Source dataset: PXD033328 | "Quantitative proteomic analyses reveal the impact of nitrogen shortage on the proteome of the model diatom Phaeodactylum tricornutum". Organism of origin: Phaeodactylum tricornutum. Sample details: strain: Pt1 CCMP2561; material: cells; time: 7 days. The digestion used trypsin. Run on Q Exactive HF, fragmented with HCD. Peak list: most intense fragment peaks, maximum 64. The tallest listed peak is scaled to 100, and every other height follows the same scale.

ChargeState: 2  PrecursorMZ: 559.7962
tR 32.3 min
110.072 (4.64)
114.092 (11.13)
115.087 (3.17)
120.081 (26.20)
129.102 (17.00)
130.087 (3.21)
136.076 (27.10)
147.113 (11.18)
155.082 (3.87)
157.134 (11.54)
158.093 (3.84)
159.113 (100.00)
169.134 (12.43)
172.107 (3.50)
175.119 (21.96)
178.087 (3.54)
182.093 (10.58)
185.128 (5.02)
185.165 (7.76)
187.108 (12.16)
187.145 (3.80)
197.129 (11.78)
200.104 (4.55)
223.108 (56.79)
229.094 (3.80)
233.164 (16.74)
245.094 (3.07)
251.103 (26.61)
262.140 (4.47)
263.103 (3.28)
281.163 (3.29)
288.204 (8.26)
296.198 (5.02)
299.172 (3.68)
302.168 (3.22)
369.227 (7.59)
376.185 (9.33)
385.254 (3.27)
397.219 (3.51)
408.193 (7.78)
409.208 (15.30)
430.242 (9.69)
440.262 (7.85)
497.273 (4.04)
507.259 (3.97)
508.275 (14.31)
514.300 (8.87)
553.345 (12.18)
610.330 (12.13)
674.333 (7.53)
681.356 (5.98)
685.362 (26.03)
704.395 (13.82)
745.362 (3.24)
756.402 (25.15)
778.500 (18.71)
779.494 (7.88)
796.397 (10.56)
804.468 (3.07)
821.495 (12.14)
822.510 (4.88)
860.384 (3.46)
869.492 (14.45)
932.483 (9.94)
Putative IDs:
  SVGGNPVVFDK, probability 99%
Modifications: none; Monoisotopic mass: 1117.5768 Da; Backbone bonds with an ion: 6 of 10; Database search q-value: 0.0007; Source protein: glutamate-1-semialdehyde 2,1-aminomutase (PTTT1_LOCUS9835, A0A8J9S1V9); Residues: 15-25; Neutral mass: 1117.578 Da
Ion assignments: y1 at 147.113; y2 at 262.140; y3 at 409.208; y4 at 508.275; y6 at 704.395; y9 at 932.483; b2 at 187.108; y1-H2O at 129.102; y1-NH3 at 130.087; a2 at 159.113; internal GGN at 229.094; internal PVV at 296.198; imm. F at 120.081